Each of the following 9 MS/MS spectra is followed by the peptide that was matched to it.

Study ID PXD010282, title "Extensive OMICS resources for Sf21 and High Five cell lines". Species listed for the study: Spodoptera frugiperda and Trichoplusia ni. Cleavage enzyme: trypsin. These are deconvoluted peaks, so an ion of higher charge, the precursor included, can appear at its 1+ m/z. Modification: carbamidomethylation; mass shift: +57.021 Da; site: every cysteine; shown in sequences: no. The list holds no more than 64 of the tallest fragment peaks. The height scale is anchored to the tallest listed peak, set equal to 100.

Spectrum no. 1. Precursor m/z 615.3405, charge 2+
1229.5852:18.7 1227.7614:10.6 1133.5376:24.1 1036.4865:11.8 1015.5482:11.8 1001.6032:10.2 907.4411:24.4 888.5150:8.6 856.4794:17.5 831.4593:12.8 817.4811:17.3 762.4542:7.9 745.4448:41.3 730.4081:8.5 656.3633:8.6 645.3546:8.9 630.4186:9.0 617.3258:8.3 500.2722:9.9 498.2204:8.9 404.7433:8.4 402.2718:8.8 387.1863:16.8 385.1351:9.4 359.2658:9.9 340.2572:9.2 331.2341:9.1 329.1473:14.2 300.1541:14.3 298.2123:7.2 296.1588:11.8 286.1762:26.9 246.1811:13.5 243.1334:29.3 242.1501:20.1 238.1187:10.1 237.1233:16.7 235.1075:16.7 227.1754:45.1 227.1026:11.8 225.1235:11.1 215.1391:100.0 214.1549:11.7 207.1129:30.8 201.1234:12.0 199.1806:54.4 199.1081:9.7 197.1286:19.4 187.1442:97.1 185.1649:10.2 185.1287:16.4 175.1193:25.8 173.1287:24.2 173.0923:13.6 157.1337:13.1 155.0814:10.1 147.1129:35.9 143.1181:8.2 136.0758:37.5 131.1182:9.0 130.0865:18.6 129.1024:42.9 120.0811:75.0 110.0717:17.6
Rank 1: TIADVLAQEAAK
Match confidence: 0.90
Alternatives: none close
Monoisotopic mass: 1228.6663 Da
Neutral mass: 1228.666 Da
Order not fixed by the main ion series: T1-I2, D4-V5, A7-A11
Annotation:
1229.5852:18.7(none) 1227.7614:10.6(none) 1133.5376:24.1(none) 1036.4865:11.8(none) 1015.5482:11.8(y10+) 1001.6032:10.2(none) 907.4411:24.4(none) 888.5150:8.6(none) 856.4794:17.5(none) 831.4593:12.8(none) 817.4811:17.3(none) 762.4542:7.9(none) 745.4448:41.3(none) 730.4081:8.5(y7+) 656.3633:8.6(none) 645.3546:8.9(none) 630.4186:9.0(none) 617.3258:8.3(y6+) 500.2722:9.9(b5+) 498.2204:8.9(none) 404.7433:8.4(none) 402.2718:8.8(none) 387.1863:16.8(none) 385.1351:9.4(none) 359.2658:9.9(none) 340.2572:9.2(none) 331.2341:9.1(none) 329.1473:14.2(AQE internal) 300.1541:14.3(IAD internal) 298.2123:7.2(none) 296.1588:11.8(none) 286.1762:26.9(b3+) 246.1811:13.5(none) 243.1334:29.3(none) 242.1501:20.1(none) 238.1187:10.1(none) 237.1233:16.7(none) 235.1075:16.7(none) 227.1754:45.1(none) 227.1026:11.8(none) 225.1235:11.1(none) 215.1391:100.0(b2+) 214.1549:11.7(none) 207.1129:30.8(none) 201.1234:12.0(y2-NH3+) 199.1806:54.4(none) 199.1081:9.7(none) 197.1286:19.4(b2-H2O+) 187.1442:97.1(a2+) 185.1649:10.2(none) 185.1287:16.4(none) 175.1193:25.8(none) 173.1287:24.2(none) 173.0923:13.6(none) 157.1337:13.1(none) 155.0814:10.1(none) 147.1129:35.9(y1+) 143.1181:8.2(none) 136.0758:37.5(none) 131.1182:9.0(none) 130.0865:18.6(y1-NH3+) 129.1024:42.9(y1-H2O+) 120.0811:75.0(none) 110.0717:17.6(none)

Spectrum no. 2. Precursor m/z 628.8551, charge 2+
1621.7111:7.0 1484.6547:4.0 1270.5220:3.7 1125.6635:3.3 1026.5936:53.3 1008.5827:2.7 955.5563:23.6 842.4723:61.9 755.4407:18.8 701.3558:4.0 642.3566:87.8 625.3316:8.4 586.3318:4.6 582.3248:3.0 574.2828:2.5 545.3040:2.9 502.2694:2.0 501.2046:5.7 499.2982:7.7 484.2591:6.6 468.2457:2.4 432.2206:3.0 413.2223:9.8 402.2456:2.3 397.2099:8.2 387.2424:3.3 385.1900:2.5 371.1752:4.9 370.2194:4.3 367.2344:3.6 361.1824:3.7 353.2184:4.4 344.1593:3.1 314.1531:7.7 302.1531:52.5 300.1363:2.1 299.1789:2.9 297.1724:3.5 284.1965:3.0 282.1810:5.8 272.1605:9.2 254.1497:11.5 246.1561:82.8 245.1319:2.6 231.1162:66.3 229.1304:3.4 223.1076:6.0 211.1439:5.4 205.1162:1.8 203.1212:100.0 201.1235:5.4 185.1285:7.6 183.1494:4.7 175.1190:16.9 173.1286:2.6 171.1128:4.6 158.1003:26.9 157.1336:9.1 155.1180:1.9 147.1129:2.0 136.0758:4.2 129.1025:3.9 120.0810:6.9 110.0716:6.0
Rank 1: MVALSLPLADAR
Match confidence: 0.99
Alternatives: none close
Monoisotopic mass: 1255.6958 Da
Neutral mass: 1255.696 Da
Order not fixed by the main ion series: none
Annotation:
1621.7111:7.0(none) 1484.6547:4.0(none) 1270.5220:3.7(none) 1125.6635:3.3(y11+) 1026.5936:53.3(y10+) 1008.5827:2.7(y10-H2O+) 955.5563:23.6(y9+) 842.4723:61.9(y8+) 755.4407:18.8(y7+) 701.3558:4.0(none) 642.3566:87.8(y6+) 625.3316:8.4(y6-NH3+) 586.3318:4.6(none) 582.3248:3.0(none) 574.2828:2.5(none) 545.3040:2.9(y5+) 502.2694:2.0(b5+) 501.2046:5.7(none) 499.2982:7.7(none) 484.2591:6.6(b5-H2O+) 468.2457:2.4(PLADA internal) 432.2206:3.0(y4+) 413.2223:9.8(y8-NH3++) 402.2456:2.3(none) 397.2099:8.2(PLAD internal) 387.2424:3.3(none) 385.1900:2.5(none) 371.1752:4.9(none) 370.2194:4.3(none) 367.2344:3.6(none) 361.1824:3.7(y3+) 353.2184:4.4(none) 344.1593:3.1(y3-NH3+) 314.1531:7.7(none) 302.1531:52.5(b3+) 300.1363:2.1(none) 299.1789:2.9(none) 297.1724:3.5(none) 284.1965:3.0(VAL internal) 282.1810:5.8(PLA internal) 272.1605:9.2(ALS internal) 254.1497:11.5(ALS-H2O internal) 246.1561:82.8(y2+) 245.1319:2.6(none) 231.1162:66.3(b2+) 229.1304:3.4(y2-NH3+) 223.1076:6.0(none) 211.1439:5.4(LP internal) 205.1162:1.8(none) 203.1212:100.0(a2+) 201.1235:5.4(LS internal) 185.1285:7.6(AL internal) 183.1494:4.7(LP-CO internal) 175.1190:16.9(y1+) 173.1286:2.6(LS-CO internal) 171.1128:4.6(VA internal) 158.1003:26.9(none) 157.1336:9.1(AL-CO internal) 155.1180:1.9(none) 147.1129:2.0(none) 136.0758:4.2(none) 129.1025:3.9(none) 120.0810:6.9(none) 110.0716:6.0(none)

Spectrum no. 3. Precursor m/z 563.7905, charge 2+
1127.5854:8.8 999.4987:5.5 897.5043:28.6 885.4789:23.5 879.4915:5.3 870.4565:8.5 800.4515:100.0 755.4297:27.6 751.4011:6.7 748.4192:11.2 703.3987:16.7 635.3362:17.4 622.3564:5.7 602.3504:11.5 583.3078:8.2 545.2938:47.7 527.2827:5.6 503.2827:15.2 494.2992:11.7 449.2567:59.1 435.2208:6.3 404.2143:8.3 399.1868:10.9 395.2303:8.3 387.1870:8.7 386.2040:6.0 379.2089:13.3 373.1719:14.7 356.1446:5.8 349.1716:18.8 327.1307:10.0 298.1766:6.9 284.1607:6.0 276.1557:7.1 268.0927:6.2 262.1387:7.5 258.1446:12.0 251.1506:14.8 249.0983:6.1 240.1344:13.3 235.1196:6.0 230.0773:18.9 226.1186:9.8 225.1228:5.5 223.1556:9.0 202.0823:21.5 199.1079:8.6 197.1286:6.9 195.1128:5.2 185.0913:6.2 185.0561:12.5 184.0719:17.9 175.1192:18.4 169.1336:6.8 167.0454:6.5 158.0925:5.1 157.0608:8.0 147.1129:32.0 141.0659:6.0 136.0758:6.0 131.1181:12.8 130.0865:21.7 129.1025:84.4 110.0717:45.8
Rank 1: NDPPTVVQEK
Match confidence: 0.99
Alternatives: none close
Monoisotopic mass: 1125.5666 Da
Neutral mass: 1125.566 Da
Order not fixed by the main ion series: N1-D2
Annotation:
1127.5854:8.8(none) 999.4987:5.5(none) 897.5043:28.6(y8+) 885.4789:23.5(none) 879.4915:5.3(y8-H2O+) 870.4565:8.5(none) 800.4515:100.0(y7+) 755.4297:27.6(none) 751.4011:6.7(none) 748.4192:11.2(none) 703.3987:16.7(y6+) 635.3362:17.4(none) 622.3564:5.7(PPTVVQ internal) 602.3504:11.5(y5+) 583.3078:8.2(none) 545.2938:47.7(none) 527.2827:5.6(none) 503.2827:15.2(y4+) 494.2992:11.7(PPTVV internal) 449.2567:59.1(y8++) 435.2208:6.3(none) 404.2143:8.3(y3+) 399.1868:10.9(none) 395.2303:8.3(PPTV internal) 387.1870:8.7(y3-NH3+) 386.2040:6.0(y3-H2O+) 379.2089:13.3(none) 373.1719:14.7(none) 356.1446:5.8(none) 349.1716:18.8(none) 327.1307:10.0(b3+) 298.1766:6.9(PTV internal) 284.1607:6.0(none) 276.1557:7.1(y2+) 268.0927:6.2(none) 262.1387:7.5(none) 258.1446:12.0(y2-H2O+) 251.1506:14.8(none) 249.0983:6.1(none) 240.1344:13.3(none) 235.1196:6.0(none) 230.0773:18.9(b2+) 226.1186:9.8(none) 225.1228:5.5(none) 223.1556:9.0(none) 202.0823:21.5(a2+) 199.1079:8.6(none) 197.1286:6.9(none) 195.1128:5.2(none) 185.0913:6.2(none) 185.0561:12.5(none) 184.0719:17.9(none) 175.1192:18.4(none) 169.1336:6.8(none) 167.0454:6.5(none) 158.0925:5.1(none) 157.0608:8.0(none) 147.1129:32.0(y1+) 141.0659:6.0(none) 136.0758:6.0(none) 131.1181:12.8(none) 130.0865:21.7(y1-NH3+) 129.1025:84.4(y1-H2O+) 110.0717:45.8(none)

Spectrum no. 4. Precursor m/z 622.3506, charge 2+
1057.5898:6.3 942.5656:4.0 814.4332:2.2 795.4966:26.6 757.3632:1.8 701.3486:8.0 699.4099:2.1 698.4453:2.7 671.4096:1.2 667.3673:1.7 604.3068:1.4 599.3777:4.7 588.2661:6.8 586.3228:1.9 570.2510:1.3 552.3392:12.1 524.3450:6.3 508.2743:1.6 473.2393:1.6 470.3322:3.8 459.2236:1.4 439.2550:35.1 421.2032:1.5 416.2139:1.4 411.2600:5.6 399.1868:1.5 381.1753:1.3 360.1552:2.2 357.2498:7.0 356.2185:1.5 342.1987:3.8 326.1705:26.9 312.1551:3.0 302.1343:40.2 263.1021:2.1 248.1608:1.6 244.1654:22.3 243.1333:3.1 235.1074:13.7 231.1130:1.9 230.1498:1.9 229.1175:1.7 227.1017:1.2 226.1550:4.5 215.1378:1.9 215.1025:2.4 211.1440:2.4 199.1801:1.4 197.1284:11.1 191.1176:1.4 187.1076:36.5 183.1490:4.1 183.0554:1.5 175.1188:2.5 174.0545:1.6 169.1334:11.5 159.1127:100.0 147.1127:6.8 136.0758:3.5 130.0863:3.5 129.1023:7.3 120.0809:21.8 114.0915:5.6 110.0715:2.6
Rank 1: SVDFPVELLPK
Match confidence: 0.99
Alternatives: none close
Monoisotopic mass: 1242.6860 Da
Neutral mass: 1242.687 Da
Order not fixed by the main ion series: S1-V2
Annotation:
1057.5898:6.3(y9+) 942.5656:4.0(y8+) 814.4332:2.2(none) 795.4966:26.6(y7+) 757.3632:1.8(none) 701.3486:8.0(none) 699.4099:2.1(none) 698.4453:2.7(y6+) 671.4096:1.2(none) 667.3673:1.7(none) 604.3068:1.4(none) 599.3777:4.7(y5+) 588.2661:6.8(none) 586.3228:1.9(none) 570.2510:1.3(none) 552.3392:12.1(PVELL internal) 524.3450:6.3(none) 508.2743:1.6(none) 473.2393:1.6(FPVE internal) 470.3322:3.8(y4+) 459.2236:1.4(VDFP internal) 439.2550:35.1(PVEL internal) 421.2032:1.5(none) 416.2139:1.4(none) 411.2600:5.6(none) 399.1868:1.5(none) 381.1753:1.3(none) 360.1552:2.2(DFP internal) 357.2498:7.0(y3+) 356.2185:1.5(ELL internal) 342.1987:3.8(none) 326.1705:26.9(PVE internal) 312.1551:3.0(none) 302.1343:40.2(b3+) 263.1021:2.1(DF internal) 248.1608:1.6(none) 244.1654:22.3(y2+) 243.1333:3.1(EL internal) 235.1074:13.7(DF-CO internal) 231.1130:1.9(none) 230.1498:1.9(none) 229.1175:1.7(VE internal) 227.1017:1.2(none) 226.1550:4.5(y2-H2O+) 215.1378:1.9(EL-CO internal) 215.1025:2.4(VD internal) 211.1440:2.4(LP internal) 199.1801:1.4(none) 197.1284:11.1(PV internal) 191.1176:1.4(none) 187.1076:36.5(b2+) 183.1490:4.1(LP-CO internal) 183.0554:1.5(none) 175.1188:2.5(none) 174.0545:1.6(none) 169.1334:11.5(PV-CO internal) 159.1127:100.0(a2+) 147.1127:6.8(y1+) 136.0758:3.5(none) 130.0863:3.5(y1-NH3+) 129.1023:7.3(y1-H2O+) 120.0809:21.8(Imm-F) 114.0915:5.6(none) 110.0715:2.6(none)

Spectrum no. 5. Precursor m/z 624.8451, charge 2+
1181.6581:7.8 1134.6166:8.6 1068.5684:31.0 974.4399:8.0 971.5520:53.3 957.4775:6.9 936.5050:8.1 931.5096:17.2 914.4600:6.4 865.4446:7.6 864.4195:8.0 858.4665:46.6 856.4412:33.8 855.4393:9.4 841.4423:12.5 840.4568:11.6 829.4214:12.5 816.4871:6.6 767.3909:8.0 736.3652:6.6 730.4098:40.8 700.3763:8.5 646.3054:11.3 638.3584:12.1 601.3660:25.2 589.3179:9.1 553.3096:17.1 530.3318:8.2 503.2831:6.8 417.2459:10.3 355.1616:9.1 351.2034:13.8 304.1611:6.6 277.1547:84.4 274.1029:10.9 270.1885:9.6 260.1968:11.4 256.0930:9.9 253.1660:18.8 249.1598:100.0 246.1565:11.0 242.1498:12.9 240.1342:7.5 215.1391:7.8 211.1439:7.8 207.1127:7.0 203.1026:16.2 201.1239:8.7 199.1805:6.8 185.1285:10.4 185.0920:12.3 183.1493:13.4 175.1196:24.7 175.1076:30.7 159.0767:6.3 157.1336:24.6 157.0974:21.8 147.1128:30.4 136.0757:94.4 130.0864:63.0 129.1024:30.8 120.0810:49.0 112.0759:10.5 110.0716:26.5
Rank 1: AIQAYLAELEK
Match confidence: 0.90
Alternatives: none close
Monoisotopic mass: 1247.6762 Da
Neutral mass: 1247.676 Da
Order not fixed by the main ion series: A1-I2, A4-L6, A7-E10
Annotation:
1181.6581:7.8(none) 1134.6166:8.6(none) 1068.5684:31.0(none) 974.4399:8.0(none) 971.5520:53.3(none) 957.4775:6.9(none) 936.5050:8.1(y8+) 931.5096:17.2(none) 914.4600:6.4(none) 865.4446:7.6(none) 864.4195:8.0(none) 858.4665:46.6(none) 856.4412:33.8(none) 855.4393:9.4(none) 841.4423:12.5(none) 840.4568:11.6(none) 829.4214:12.5(none) 816.4871:6.6(none) 767.3909:8.0(none) 736.3652:6.6(none) 730.4098:40.8(none) 700.3763:8.5(none) 646.3054:11.3(none) 638.3584:12.1(none) 601.3660:25.2(none) 589.3179:9.1(y5+) 553.3096:17.1(none) 530.3318:8.2(none) 503.2831:6.8(none) 417.2459:10.3(none) 355.1616:9.1(none) 351.2034:13.8(none) 304.1611:6.6(none) 277.1547:84.4(none) 274.1029:10.9(none) 270.1885:9.6(none) 260.1968:11.4(none) 256.0930:9.9(none) 253.1660:18.8(none) 249.1598:100.0(none) 246.1565:11.0(none) 242.1498:12.9(none) 240.1342:7.5(none) 215.1391:7.8(none) 211.1439:7.8(none) 207.1127:7.0(none) 203.1026:16.2(none) 201.1239:8.7(none) 199.1805:6.8(none) 185.1285:10.4(b2+) 185.0920:12.3(none) 183.1493:13.4(none) 175.1196:24.7(none) 175.1076:30.7(none) 159.0767:6.3(none) 157.1336:24.6(a2+) 157.0974:21.8(none) 147.1128:30.4(y1+) 136.0757:94.4(Imm-Y) 130.0864:63.0(y1-NH3+) 129.1024:30.8(y1-H2O+) 120.0810:49.0(none) 112.0759:10.5(none) 110.0716:26.5(none)

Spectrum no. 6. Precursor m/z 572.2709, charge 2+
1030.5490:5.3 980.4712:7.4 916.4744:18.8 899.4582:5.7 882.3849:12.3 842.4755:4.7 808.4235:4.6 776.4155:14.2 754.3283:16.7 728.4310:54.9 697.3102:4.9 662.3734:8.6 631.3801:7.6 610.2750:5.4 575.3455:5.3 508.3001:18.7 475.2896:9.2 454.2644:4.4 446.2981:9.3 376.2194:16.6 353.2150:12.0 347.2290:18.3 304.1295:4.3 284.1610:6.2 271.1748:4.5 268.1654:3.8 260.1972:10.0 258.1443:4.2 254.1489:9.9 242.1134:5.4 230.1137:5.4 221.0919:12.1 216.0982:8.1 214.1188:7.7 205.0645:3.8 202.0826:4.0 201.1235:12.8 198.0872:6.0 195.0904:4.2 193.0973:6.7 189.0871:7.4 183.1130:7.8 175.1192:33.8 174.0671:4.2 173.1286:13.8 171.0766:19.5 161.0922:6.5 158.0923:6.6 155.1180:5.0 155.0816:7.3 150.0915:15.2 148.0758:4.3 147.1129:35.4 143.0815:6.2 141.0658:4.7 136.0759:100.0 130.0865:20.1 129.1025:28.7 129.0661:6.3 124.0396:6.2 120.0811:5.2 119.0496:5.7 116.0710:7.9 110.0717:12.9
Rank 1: YGM(+15.99)NSEVSIK
Match confidence: 0.99
Alternatives: none close
Monoisotopic mass: 1142.5278 Da
Neutral mass: 1142.527 Da
Order not fixed by the main ion series: none
Annotation:
1030.5490:5.3(none) 980.4712:7.4(y9+) 916.4744:18.8(y9-CH4SO+) 899.4582:5.7(none) 882.3849:12.3(none) 842.4755:4.7(none) 808.4235:4.6(none) 776.4155:14.2(y7+) 754.3283:16.7(none) 728.4310:54.9(none) 697.3102:4.9(none) 662.3734:8.6(y6+) 631.3801:7.6(none) 610.2750:5.4(none) 575.3455:5.3(y5+) 508.3001:18.7(none) 475.2896:9.2(none) 454.2644:4.4(none) 446.2981:9.3(y4+) 376.2194:16.6(none) 353.2150:12.0(none) 347.2290:18.3(y3+) 304.1295:4.3(b3-CH4SO+) 284.1610:6.2(none) 271.1748:4.5(none) 268.1654:3.8(none) 260.1972:10.0(y2+) 258.1443:4.2(none) 254.1489:9.9(none) 242.1134:5.4(none) 230.1137:5.4(none) 221.0919:12.1(b2+) 216.0982:8.1(none) 214.1188:7.7(none) 205.0645:3.8(none) 202.0826:4.0(none) 201.1235:12.8(none) 198.0872:6.0(none) 195.0904:4.2(none) 193.0973:6.7(a2+) 189.0871:7.4(none) 183.1130:7.8(none) 175.1192:33.8(none) 174.0671:4.2(none) 173.1286:13.8(none) 171.0766:19.5(none) 161.0922:6.5(none) 158.0923:6.6(none) 155.1180:5.0(none) 155.0816:7.3(none) 150.0915:15.2(none) 148.0758:4.3(none) 147.1129:35.4(y1+) 143.0815:6.2(none) 141.0658:4.7(none) 136.0759:100.0(Imm-Y) 130.0865:20.1(y1-NH3+) 129.1025:28.7(y1-H2O+) 129.0661:6.3(none) 124.0396:6.2(none) 120.0811:5.2(none) 119.0496:5.7(none) 116.0710:7.9(none) 110.0717:12.9(none)

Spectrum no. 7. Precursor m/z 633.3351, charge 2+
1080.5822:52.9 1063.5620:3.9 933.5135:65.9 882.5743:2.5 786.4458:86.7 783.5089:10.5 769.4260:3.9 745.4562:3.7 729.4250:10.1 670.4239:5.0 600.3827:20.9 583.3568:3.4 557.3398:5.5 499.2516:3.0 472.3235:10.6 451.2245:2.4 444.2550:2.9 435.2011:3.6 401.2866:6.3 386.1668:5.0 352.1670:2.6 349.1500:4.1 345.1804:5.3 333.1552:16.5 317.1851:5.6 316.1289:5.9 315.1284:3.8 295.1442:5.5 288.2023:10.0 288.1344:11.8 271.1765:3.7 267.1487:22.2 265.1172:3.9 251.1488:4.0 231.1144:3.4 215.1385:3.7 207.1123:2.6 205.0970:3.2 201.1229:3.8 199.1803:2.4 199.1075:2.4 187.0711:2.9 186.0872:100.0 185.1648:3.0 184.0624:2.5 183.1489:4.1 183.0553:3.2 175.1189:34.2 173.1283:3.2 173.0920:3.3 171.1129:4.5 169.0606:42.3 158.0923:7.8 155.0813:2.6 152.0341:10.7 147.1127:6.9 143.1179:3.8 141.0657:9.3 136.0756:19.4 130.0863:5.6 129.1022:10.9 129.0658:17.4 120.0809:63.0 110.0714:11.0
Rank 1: GQFFGEQALLR
Match confidence: 0.99
Alternatives: none close
Monoisotopic mass: 1264.6564 Da
Neutral mass: 1264.656 Da
Order not fixed by the main ion series: G1-Q2
Annotation:
1080.5822:52.9(y9+) 1063.5620:3.9(y9-NH3+) 933.5135:65.9(y8+) 882.5743:2.5(none) 786.4458:86.7(y7+) 783.5089:10.5(none) 769.4260:3.9(y7-NH3+) 745.4562:3.7(none) 729.4250:10.1(y6+) 670.4239:5.0(none) 600.3827:20.9(y5+) 583.3568:3.4(y5-NH3+) 557.3398:5.5(none) 499.2516:3.0(none) 472.3235:10.6(y4+) 451.2245:2.4(none) 444.2550:2.9(none) 435.2011:3.6(none) 401.2866:6.3(y3+) 386.1668:5.0(GEQA internal) 352.1670:2.6(FFG internal) 349.1500:4.1(none) 345.1804:5.3(none) 333.1552:16.5(b3+) 317.1851:5.6(none) 316.1289:5.9(b3-NH3+) 315.1284:3.8(GEQ internal) 295.1442:5.5(FF internal) 288.2023:10.0(y2+) 288.1344:11.8(none) 271.1765:3.7(y2-NH3+) 267.1487:22.2(FF-CO internal) 265.1172:3.9(none) 251.1488:4.0(none) 231.1144:3.4(none) 215.1385:3.7(none) 207.1123:2.6(none) 205.0970:3.2(FG internal) 201.1229:3.8(none) 199.1803:2.4(none) 199.1075:2.4(none) 187.0711:2.9(GE internal) 186.0872:100.0(b2+) 185.1648:3.0(none) 184.0624:2.5(none) 183.1489:4.1(none) 183.0553:3.2(none) 175.1189:34.2(y1+) 173.1283:3.2(none) 173.0920:3.3(none) 171.1129:4.5(none) 169.0606:42.3(b2-NH3+) 158.0923:7.8(a2+) 155.0813:2.6(none) 152.0341:10.7(none) 147.1127:6.9(none) 143.1179:3.8(none) 141.0657:9.3(none) 136.0756:19.4(none) 130.0863:5.6(none) 129.1022:10.9(none) 129.0658:17.4(none) 120.0809:63.0(Imm-F) 110.0714:11.0(none)

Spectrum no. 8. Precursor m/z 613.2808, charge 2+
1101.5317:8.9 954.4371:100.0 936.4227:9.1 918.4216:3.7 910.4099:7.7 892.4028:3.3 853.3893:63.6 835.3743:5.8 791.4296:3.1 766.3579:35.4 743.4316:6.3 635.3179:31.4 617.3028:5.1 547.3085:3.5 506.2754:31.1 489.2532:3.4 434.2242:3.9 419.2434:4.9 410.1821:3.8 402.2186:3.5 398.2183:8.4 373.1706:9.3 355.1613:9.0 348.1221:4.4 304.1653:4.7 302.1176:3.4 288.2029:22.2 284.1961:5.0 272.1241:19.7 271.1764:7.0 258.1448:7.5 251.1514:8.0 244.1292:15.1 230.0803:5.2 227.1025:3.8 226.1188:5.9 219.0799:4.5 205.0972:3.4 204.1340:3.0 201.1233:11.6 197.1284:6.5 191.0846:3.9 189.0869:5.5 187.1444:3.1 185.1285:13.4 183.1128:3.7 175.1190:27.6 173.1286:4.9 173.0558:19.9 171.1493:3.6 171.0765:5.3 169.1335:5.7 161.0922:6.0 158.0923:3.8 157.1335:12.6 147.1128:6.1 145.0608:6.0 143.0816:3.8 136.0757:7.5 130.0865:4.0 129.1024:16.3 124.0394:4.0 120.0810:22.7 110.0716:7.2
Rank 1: DGVTSMESMLR
Match confidence: 0.99
Alternatives: none close
Monoisotopic mass: 1224.5479 Da
Neutral mass: 1224.547 Da
Order not fixed by the main ion series: D1-G2
Annotation:
1101.5317:8.9(none) 954.4371:100.0(y8+) 936.4227:9.1(y8-H2O+) 918.4216:3.7(none) 910.4099:7.7(none) 892.4028:3.3(none) 853.3893:63.6(y7+) 835.3743:5.8(y7-H2O+) 791.4296:3.1(none) 766.3579:35.4(y6+) 743.4316:6.3(none) 635.3179:31.4(y5+) 617.3028:5.1(y5-H2O+) 547.3085:3.5(none) 506.2754:31.1(y4+) 489.2532:3.4(y4-NH3+) 434.2242:3.9(none) 419.2434:4.9(y3+) 410.1821:3.8(none) 402.2186:3.5(y3-NH3+) 398.2183:8.4(none) 373.1706:9.3(b4+) 355.1613:9.0(b4-H2O+) 348.1221:4.4(SME internal) 304.1653:4.7(none) 302.1176:3.4(none) 288.2029:22.2(y2+) 284.1961:5.0(none) 272.1241:19.7(b3+) 271.1764:7.0(y2-NH3+) 258.1448:7.5(GVT internal) 251.1514:8.0(none) 244.1292:15.1(a3+) 230.0803:5.2(none) 227.1025:3.8(none) 226.1188:5.9(none) 219.0799:4.5(SM internal) 205.0972:3.4(none) 204.1340:3.0(none) 201.1233:11.6(VT internal) 197.1284:6.5(none) 191.0846:3.9(SM-CO internal) 189.0869:5.5(TS internal) 187.1444:3.1(none) 185.1285:13.4(none) 183.1128:3.7(VT-H2O internal) 175.1190:27.6(y1+) 173.1286:4.9(VT-CO internal) 173.0558:19.9(b2+) 171.1493:3.6(none) 171.0765:5.3(TS-H2O internal) 169.1335:5.7(none) 161.0922:6.0(TS-CO internal) 158.0923:3.8(y1-NH3+) 157.1335:12.6(none) 147.1128:6.1(none) 145.0608:6.0(a2+) 143.0816:3.8(none) 136.0757:7.5(none) 130.0865:4.0(none) 129.1024:16.3(none) 124.0394:4.0(none) 120.0810:22.7(none) 110.0716:7.2(none)

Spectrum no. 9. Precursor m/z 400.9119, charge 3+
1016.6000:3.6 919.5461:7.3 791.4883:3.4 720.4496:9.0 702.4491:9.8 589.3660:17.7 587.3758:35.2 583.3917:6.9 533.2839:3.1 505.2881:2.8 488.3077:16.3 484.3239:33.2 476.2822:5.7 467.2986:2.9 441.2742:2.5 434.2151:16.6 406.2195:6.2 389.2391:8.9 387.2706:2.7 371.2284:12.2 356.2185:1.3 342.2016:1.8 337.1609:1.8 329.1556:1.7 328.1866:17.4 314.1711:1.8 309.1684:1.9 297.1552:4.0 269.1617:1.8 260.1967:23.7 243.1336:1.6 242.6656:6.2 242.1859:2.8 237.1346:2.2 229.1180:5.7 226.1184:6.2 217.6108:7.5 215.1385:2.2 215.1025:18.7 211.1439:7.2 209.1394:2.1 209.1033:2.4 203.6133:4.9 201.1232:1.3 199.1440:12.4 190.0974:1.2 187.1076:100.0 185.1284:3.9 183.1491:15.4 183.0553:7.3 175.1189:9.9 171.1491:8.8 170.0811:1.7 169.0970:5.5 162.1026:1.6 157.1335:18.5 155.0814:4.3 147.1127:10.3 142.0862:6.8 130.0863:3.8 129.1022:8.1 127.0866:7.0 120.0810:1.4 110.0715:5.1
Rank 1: ALPGAAHVPLVR
Match confidence: 0.99
Alternatives: none close
Monoisotopic mass: 1199.7139 Da
Neutral mass: 1199.714 Da
Order not fixed by the main ion series: A1-L2, G4-A5, L10-V11
Annotation:
1016.6000:3.6(y10+) 919.5461:7.3(y9+) 791.4883:3.4(y7+) 720.4496:9.0(y6+) 702.4491:9.8(none) 589.3660:17.7(none) 587.3758:35.2(none) 583.3917:6.9(y5+) 533.2839:3.1(none) 505.2881:2.8(none) 488.3077:16.3(none) 484.3239:33.2(y4+) 476.2822:5.7(none) 467.2986:2.9(y4-NH3+) 441.2742:2.5(none) 434.2151:16.6(none) 406.2195:6.2(none) 389.2391:8.9(none) 387.2706:2.7(y3+) 371.2284:12.2(none) 356.2185:1.3(none) 342.2016:1.8(none) 337.1609:1.8(none) 329.1556:1.7(none) 328.1866:17.4(none) 314.1711:1.8(none) 309.1684:1.9(none) 297.1552:4.0(none) 269.1617:1.8(none) 260.1967:23.7(none) 243.1336:1.6(none) 242.6656:6.2(y4++) 242.1859:2.8(none) 237.1346:2.2(none) 229.1180:5.7(none) 226.1184:6.2(none) 217.6108:7.5(none) 215.1385:2.2(none) 215.1025:18.7(none) 211.1439:7.2(none) 209.1394:2.1(none) 209.1033:2.4(none) 203.6133:4.9(none) 201.1232:1.3(none) 199.1440:12.4(none) 190.0974:1.2(none) 187.1076:100.0(none) 185.1284:3.9(b2+) 183.1491:15.4(none) 183.0553:7.3(none) 175.1189:9.9(y1+) 171.1491:8.8(none) 170.0811:1.7(none) 169.0970:5.5(none) 162.1026:1.6(none) 157.1335:18.5(a2+) 155.0814:4.3(none) 147.1127:10.3(none) 142.0862:6.8(none) 130.0863:3.8(none) 129.1022:8.1(none) 127.0866:7.0(none) 120.0810:1.4(none) 110.0715:5.1(Imm-H)